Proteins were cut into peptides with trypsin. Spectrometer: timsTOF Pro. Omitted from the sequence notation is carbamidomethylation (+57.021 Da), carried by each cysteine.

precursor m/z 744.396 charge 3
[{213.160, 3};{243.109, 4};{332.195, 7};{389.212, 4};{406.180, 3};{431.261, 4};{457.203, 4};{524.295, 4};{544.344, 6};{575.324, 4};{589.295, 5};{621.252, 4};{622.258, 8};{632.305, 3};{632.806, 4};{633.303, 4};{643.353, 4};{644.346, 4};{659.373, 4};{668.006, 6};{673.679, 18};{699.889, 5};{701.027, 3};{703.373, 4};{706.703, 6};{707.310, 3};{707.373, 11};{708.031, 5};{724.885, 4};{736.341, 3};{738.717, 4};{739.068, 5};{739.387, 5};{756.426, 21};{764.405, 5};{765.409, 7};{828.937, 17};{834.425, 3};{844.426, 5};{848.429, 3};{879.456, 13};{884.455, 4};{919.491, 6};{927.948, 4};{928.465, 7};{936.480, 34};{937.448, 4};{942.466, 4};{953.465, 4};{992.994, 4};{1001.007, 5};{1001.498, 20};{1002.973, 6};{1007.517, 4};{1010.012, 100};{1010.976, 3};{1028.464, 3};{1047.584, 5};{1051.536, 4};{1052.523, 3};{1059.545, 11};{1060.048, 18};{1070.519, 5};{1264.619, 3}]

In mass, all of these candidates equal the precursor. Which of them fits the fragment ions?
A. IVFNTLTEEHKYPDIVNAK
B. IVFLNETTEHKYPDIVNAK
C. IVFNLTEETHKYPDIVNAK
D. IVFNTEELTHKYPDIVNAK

The answer is D. The counts of b and y ions that match are 17 for A, 14 for B, 16 for C and 20 for D.

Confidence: very strong, 99%
Explained peaks:
- 213.160: b2
- 332.195: y3
- 431.261: y4
- 524.295: y9^2
- 544.344: y5
- 575.324: b5
- 643.353: y11^2
- 659.373: y6
- 673.679: y17^3
- 699.889: y12^2
- 706.703: y18^3
- 738.717: p-NH3^3
- 756.426: y7
- 764.405: y13^2
- 828.937: y14^2
- 844.426: b14^2
- 879.456: y15^2
- 919.491: y8
- 936.480: y16^2
- 1001.007: y17-H2O^2
- 1001.498: y17-NH3^2
- 1007.517: b17^2
- 1010.012: y17^2
- 1047.584: y9
- 1059.545: y18^2
- 1060.048: y18^2 iso1